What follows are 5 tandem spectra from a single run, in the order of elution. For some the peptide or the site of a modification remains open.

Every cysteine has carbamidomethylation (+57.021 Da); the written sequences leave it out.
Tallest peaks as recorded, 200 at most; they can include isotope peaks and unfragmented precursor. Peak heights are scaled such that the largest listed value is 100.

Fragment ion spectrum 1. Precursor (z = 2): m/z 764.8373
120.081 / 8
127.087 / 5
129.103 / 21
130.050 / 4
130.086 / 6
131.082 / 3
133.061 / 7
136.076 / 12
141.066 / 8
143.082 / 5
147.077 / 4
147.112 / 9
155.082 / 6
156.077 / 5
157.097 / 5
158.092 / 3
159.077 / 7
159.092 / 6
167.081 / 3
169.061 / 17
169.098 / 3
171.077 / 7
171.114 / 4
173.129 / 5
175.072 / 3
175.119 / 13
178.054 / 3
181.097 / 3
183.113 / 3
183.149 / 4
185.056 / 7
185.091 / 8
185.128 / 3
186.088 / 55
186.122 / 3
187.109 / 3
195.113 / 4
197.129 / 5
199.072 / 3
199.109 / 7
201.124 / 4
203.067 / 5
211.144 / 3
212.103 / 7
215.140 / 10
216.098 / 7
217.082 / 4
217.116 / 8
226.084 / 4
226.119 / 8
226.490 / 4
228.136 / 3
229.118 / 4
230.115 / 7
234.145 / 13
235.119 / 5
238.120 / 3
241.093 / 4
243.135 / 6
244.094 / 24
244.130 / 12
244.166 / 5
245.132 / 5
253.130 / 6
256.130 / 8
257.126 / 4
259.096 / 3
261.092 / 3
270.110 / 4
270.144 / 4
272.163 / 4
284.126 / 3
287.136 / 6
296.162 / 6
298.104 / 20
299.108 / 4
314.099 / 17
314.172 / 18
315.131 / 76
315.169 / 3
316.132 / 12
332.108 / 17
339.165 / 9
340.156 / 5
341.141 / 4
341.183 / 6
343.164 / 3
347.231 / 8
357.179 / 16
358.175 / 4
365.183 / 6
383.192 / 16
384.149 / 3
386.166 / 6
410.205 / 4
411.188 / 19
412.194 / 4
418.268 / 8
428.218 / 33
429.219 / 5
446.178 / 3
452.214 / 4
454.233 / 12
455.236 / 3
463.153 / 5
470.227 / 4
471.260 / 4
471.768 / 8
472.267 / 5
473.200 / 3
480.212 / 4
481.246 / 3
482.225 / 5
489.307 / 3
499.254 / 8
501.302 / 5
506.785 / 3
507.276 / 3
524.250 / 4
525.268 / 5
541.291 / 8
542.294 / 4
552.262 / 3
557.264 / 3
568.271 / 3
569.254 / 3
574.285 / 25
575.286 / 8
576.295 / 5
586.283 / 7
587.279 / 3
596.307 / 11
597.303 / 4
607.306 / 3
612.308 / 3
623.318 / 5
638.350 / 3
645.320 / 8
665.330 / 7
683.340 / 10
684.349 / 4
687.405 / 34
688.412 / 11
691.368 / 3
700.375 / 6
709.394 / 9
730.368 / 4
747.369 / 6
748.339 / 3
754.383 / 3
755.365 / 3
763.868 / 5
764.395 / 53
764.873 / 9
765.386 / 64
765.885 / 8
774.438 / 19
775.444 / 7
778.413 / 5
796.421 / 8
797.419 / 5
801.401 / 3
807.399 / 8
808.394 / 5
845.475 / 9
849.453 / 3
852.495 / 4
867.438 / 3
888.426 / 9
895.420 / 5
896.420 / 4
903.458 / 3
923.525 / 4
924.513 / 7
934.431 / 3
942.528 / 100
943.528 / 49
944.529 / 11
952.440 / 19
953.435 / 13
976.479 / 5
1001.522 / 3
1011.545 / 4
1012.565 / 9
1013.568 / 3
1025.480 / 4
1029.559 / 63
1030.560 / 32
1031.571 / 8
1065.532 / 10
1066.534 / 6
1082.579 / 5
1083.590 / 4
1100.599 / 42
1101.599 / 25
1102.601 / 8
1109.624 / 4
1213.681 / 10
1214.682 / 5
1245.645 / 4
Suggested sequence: DSEMLGSYAPNTDK picked at isotope +1
Confidence: highly likely
Ions assigned: 129.103 is y1-18; 130.086 is y1-17; 136.076 is immonium Y; 147.112 is y1; 175.072 is a2; 185.056 is b2-18; 203.067 is b2; 244.130 is y2-18; 245.132 is y2-18 isotope; 314.099 is b3-18; 332.108 is b3; 463.153 is b4; 557.264 is y5-17; 574.285 is y5; 575.286 is y5 isotope; 576.295 is y5 2nd isotope; 645.320 is y6; 895.420 is y8; 896.420 is y8 isotope; 934.431 is y9-18; 952.440 is y9; 953.435 is y9 isotope; 1065.532 is y10; 1066.534 is y10 isotope

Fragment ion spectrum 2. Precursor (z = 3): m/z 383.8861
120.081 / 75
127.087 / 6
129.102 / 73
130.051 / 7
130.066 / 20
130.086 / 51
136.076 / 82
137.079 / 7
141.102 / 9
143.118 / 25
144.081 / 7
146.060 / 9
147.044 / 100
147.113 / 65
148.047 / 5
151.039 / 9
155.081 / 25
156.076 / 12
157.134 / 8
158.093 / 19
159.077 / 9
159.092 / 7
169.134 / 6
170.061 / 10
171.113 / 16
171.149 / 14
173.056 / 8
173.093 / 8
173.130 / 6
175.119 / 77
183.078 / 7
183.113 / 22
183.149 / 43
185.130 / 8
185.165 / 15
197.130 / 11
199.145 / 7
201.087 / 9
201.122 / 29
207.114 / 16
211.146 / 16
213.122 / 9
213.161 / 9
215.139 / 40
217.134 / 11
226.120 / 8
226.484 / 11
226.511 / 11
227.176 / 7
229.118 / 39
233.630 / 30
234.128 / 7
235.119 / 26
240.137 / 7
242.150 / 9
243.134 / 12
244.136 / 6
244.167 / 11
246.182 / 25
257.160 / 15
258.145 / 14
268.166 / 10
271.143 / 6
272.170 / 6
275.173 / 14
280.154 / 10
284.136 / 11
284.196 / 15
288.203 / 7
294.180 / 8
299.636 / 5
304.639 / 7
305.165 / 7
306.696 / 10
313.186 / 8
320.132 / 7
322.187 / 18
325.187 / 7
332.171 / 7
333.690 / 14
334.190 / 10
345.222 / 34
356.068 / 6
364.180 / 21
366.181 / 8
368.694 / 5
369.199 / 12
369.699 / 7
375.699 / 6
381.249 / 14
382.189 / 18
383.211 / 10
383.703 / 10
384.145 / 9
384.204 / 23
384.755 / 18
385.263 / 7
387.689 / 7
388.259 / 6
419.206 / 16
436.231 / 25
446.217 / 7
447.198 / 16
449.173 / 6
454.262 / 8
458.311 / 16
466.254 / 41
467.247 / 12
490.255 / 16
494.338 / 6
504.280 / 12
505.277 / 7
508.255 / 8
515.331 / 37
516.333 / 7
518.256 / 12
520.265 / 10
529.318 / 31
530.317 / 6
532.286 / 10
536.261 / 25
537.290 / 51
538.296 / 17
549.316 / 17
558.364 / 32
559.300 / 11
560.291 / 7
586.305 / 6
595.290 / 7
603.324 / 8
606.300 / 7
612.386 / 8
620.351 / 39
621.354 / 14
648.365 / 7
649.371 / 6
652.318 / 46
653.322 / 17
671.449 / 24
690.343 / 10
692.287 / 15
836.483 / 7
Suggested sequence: HPFPGPGIGIR picked at isotope +2
Confidence: almost certain
Ions assigned: 120.081 is immonium F; 158.093 is y1-17; 175.119 is y1; 235.119 is b2; 288.203 is y2; 306.696 is y6^2; 345.222 is y3; 364.180 is b3-18; 382.189 is b3; 458.311 is y4; 515.331 is y5; 516.333 is y5 isotope; 518.256 is b5-18; 536.261 is b5; 612.386 is y6; 690.343 is b7

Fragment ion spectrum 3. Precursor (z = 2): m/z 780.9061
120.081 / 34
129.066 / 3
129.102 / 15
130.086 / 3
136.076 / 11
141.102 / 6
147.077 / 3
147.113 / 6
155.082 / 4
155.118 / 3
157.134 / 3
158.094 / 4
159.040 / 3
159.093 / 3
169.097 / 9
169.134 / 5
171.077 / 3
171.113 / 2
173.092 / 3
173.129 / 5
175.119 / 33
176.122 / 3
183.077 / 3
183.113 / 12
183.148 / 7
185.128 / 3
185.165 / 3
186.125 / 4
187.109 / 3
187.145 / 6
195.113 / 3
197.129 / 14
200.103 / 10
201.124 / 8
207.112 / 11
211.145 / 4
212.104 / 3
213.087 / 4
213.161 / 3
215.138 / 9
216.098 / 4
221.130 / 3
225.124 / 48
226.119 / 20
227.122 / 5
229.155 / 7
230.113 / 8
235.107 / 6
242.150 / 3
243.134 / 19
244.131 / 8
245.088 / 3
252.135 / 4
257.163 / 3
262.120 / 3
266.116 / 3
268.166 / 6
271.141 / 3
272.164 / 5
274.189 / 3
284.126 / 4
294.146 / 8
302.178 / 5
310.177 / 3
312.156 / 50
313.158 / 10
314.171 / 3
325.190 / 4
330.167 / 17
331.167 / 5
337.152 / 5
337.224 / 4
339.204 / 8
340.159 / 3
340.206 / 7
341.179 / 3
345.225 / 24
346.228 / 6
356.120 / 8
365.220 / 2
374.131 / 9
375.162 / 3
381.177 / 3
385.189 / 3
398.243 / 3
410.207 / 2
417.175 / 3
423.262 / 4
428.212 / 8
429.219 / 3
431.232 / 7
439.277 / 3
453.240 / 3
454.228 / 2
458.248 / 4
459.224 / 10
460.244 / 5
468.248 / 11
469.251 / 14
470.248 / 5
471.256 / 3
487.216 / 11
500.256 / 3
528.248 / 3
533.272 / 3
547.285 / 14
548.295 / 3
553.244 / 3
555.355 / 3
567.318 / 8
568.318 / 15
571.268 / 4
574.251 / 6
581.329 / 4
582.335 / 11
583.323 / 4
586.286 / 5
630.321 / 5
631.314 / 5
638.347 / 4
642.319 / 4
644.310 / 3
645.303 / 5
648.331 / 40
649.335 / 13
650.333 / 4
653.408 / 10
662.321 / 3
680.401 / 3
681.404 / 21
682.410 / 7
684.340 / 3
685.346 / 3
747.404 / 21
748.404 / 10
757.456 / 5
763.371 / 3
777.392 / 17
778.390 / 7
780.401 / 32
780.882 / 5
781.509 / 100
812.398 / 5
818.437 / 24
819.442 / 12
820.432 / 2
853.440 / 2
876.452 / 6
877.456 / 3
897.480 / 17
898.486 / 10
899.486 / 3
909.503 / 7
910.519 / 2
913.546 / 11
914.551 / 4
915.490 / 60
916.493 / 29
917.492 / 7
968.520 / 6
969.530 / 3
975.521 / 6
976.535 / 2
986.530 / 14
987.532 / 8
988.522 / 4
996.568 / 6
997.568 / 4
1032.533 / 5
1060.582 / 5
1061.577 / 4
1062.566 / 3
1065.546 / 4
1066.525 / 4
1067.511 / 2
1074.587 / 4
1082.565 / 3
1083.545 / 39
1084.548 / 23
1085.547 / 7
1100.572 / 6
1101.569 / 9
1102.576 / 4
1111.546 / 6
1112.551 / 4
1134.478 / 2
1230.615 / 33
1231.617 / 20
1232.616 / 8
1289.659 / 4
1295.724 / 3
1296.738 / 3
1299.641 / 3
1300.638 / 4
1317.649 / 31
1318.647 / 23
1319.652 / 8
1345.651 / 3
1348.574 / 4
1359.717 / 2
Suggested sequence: (+43.01)-DSQLVVVPFNQGSK
Confidence: less likely
Ions assigned: 120.081 is immonium F; 129.102 is y1-18; 130.086 is y1-17; 147.113 is y1; 159.040 is b1; 356.120 is b3-18; 374.131 is b3; 487.216 is b4; 533.272 is y5; 586.286 is b5; 662.321 is y6-18; 777.392 is y7; 778.390 is y7 isotope; 876.452 is y8; 877.456 is y8 isotope; 975.521 is y9; 1074.587 is y10

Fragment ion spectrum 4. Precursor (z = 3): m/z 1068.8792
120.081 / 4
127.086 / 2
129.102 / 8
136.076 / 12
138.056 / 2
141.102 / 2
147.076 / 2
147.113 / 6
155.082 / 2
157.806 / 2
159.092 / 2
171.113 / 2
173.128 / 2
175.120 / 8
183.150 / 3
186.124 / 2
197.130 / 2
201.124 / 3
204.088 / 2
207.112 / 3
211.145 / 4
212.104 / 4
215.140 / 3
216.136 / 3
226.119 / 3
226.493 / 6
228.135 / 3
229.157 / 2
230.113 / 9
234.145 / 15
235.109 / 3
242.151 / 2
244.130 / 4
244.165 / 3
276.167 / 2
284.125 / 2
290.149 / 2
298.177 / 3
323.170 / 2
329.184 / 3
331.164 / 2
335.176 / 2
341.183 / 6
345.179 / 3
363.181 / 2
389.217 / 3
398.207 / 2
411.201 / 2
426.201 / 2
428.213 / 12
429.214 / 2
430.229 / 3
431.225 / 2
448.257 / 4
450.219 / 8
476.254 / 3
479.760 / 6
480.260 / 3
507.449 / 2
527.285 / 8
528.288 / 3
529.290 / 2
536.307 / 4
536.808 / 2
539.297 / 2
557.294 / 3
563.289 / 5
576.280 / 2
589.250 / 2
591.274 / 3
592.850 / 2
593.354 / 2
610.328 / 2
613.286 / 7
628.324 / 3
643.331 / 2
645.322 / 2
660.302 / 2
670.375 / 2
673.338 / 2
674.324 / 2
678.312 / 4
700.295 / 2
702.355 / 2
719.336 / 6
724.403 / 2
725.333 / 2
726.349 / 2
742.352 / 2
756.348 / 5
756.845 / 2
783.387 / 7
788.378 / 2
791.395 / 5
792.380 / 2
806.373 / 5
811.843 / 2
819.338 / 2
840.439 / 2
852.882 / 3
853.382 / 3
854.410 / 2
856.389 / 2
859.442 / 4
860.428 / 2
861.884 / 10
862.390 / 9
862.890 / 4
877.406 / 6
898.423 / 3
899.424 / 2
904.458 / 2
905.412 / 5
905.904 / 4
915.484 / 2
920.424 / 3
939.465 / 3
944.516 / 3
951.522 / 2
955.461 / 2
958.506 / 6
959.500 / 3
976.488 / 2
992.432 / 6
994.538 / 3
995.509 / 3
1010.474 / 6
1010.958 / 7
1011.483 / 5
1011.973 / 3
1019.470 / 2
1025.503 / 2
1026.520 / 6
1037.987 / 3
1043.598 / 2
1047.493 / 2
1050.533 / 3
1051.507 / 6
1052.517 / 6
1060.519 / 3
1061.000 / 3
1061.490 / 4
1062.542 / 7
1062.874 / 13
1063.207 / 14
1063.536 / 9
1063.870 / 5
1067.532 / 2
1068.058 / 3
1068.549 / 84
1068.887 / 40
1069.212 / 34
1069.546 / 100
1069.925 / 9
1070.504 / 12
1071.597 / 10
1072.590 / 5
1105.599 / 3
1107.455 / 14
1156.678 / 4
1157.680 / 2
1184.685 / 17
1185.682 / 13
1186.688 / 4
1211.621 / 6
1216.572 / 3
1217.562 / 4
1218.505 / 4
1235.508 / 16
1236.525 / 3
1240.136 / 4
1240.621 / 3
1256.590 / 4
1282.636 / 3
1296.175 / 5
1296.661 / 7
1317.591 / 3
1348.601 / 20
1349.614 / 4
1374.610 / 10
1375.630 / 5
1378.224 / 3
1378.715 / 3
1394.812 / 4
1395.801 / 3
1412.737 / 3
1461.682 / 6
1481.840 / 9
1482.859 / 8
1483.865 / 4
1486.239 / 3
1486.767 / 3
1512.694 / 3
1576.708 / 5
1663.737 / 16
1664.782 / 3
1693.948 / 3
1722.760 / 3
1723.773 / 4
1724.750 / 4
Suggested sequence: GFTTRPAQVILPLSPNHGTFGNDGLYSESK picked at isotope +1
Confidence: almost certain
Ions assigned: 120.081 is immonium F; 129.102 is y1-18; 136.076 is immonium Y; 147.113 is y1; 216.136 is y2-18; 234.145 is y2; 298.177 is internal PLS; 345.179 is y3-18; 363.181 is y3; 430.229 is b8^2; 450.219 is y4; 479.760 is b9^2; 480.260 is b9^2 isotope; 527.285 is b10-18^2; 536.307 is b10^2; 536.808 is b10^2 isotope; 563.289 is b5; 592.850 is b11^2; 593.354 is b11^2 isotope; 613.286 is y5; 643.331 is b6-17; 756.348 is y14^2; 756.845 is y14^2 isotope; 783.387 is y7; 852.882 is y16-18^2; 853.382 is y16-18^2 isotope; 859.442 is b8; 861.884 is y16^2; 862.390 is y16^2 isotope; 862.890 is y16^2 2nd isotope; 898.423 is y8; 899.424 is y8 isotope; 905.412 is y17^2; 958.506 is b9; 994.538 is b19^2; 1010.474 is y19^2; 1043.598 is a10; 1062.542 is p-18^3; 1062.874 is p-18^3 isotope; 1063.207 is p-18^3 2nd isotope; 1063.536 is p-18^3 3rd isotope; 1068.549 is p^3; 1068.887 is p^3 isotope; 1071.597 is b10; 1156.678 is a11; 1157.680 is a11 isotope; 1184.685 is b11; 1185.682 is b11 isotope; 1186.688 is b11 2nd isotope; 1216.572 is y11; 1296.175 is b25^2; 1317.591 is y12; 1374.610 is y13; 1394.812 is b13; 1481.840 is b14; 1722.760 is y16; 1723.773 is y16 isotope

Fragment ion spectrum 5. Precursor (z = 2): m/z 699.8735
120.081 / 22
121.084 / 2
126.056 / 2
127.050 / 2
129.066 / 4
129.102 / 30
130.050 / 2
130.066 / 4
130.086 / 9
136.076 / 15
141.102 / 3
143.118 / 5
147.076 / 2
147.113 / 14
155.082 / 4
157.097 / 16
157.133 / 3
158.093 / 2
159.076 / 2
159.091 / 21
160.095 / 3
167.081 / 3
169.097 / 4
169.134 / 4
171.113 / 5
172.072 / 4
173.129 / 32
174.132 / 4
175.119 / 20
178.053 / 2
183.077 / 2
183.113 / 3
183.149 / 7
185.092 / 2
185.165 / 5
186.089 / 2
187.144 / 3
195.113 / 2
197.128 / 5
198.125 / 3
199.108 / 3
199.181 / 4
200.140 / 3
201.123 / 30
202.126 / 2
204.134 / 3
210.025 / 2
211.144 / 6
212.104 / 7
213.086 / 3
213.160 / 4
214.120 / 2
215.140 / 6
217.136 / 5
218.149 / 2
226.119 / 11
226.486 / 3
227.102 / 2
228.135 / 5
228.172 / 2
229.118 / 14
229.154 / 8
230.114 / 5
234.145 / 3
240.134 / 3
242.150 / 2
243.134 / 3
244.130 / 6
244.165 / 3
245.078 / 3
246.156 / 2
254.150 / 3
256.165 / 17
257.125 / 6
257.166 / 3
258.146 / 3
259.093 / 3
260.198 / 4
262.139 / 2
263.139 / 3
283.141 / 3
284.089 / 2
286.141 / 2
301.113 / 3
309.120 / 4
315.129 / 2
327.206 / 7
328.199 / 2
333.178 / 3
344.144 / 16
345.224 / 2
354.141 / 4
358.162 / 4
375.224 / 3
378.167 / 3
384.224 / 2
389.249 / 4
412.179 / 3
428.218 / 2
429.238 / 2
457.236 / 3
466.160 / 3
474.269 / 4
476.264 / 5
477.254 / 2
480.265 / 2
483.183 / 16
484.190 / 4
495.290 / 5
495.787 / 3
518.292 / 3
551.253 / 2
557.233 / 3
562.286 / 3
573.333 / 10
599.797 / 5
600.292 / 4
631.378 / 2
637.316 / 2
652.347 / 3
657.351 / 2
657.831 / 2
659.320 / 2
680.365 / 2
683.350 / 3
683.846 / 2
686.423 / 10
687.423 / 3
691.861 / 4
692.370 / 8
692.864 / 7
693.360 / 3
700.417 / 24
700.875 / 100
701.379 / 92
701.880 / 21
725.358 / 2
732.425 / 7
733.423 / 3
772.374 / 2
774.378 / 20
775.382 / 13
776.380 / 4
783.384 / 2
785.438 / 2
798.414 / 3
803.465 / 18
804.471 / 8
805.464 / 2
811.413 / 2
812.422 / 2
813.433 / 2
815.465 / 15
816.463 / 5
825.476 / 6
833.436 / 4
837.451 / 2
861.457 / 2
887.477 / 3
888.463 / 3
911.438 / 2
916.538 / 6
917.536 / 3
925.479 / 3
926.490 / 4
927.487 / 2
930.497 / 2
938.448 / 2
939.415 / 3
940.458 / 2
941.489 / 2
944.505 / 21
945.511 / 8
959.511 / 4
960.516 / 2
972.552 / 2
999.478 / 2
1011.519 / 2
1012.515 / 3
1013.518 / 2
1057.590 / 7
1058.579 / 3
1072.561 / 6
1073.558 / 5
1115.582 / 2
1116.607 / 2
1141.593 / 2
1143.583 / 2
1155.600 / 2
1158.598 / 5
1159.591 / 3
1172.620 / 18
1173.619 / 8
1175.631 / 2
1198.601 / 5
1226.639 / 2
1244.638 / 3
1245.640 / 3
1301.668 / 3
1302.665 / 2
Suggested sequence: (+43.01)-LVAGQIPTGWDAK
Confidence: highly likely
Ions assigned: 129.102 is a1; 130.086 is y1-17; 147.113 is y1; 157.097 is b1; 159.091 is immonium W; 160.095 is immonium W isotope; 200.140 is y2-18; 201.123 is y2-17; 202.126 is y2-17 isotope; 218.149 is y2; 228.135 is internal VAG; 228.172 is a2; 256.165 is b2; 257.125 is internal AGQ; 257.166 is b2 isotope; 327.206 is b3; 333.178 is y3; 384.224 is b4; 557.233 is internal PTGWD; 659.320 is y6-18; 774.378 is y7; 775.382 is y7 isotope; 776.380 is y7 2nd isotope; 805.464 is b8-18; 887.477 is y8; 1072.561 is y10; 1073.558 is y10 isotope; 1143.583 is y11

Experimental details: The origin of the sample is Sporothrix sp. Protease: trypsin. Which instrument and fragmentation? Orbitrap Exploris 480 and HCD.